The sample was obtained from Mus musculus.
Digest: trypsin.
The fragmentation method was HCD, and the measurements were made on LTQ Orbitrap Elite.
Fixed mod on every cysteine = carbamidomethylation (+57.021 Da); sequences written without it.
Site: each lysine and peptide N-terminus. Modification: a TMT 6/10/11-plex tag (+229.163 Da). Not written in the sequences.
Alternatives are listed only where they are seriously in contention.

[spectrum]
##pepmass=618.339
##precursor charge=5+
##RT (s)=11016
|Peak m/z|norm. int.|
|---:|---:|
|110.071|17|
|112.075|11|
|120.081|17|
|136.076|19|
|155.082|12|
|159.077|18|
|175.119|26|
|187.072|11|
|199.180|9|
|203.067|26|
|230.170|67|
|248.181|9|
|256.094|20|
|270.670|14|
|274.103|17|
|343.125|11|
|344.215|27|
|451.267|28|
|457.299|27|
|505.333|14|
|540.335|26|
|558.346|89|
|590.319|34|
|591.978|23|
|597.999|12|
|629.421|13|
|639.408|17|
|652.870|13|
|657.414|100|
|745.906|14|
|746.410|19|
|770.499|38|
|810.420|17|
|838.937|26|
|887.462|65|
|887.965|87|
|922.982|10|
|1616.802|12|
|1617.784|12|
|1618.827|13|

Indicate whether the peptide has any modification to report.
No, none to report.

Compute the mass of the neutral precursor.
3086.659 Da, found by subtracting 1.00728 from the m/z and multiplying the difference by 5.

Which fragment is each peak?
- 110.071: imm H
- 136.076: imm Y
- 155.082: int(PG)
- 159.077: int(AS)
- 175.119: y1
- 187.072: int(DA)
- 203.067: int(SD)
- 230.170: intact tag
- 256.094: int(SDA-18)
- 274.103: int(SDA)
- 344.215: b1
- 451.267: y3
- 457.299: b2
- 540.335: b3-18
- 558.346: b3
- 591.978: y13(3+)
- 629.421: a4
- 639.408: b4-18
- 652.870: y8(2+)
- 657.414: b4
- 745.906: y10(2+)
- 746.410: y10(2+) 13C
- 770.499: b5
- 810.420: y6
- 838.937: y12(2+)
- 887.462: y13(2+)
- 887.965: y13(2+) 13C
- 922.982: y14(2+)

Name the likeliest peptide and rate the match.
NLTVILSDASAPGEGEHKIMDYIR (confidence 99%)

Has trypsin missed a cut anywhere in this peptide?
Missed cleavages: 1; C-terminal to K18.

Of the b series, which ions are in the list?
b1, b2, b3, b4 and b5.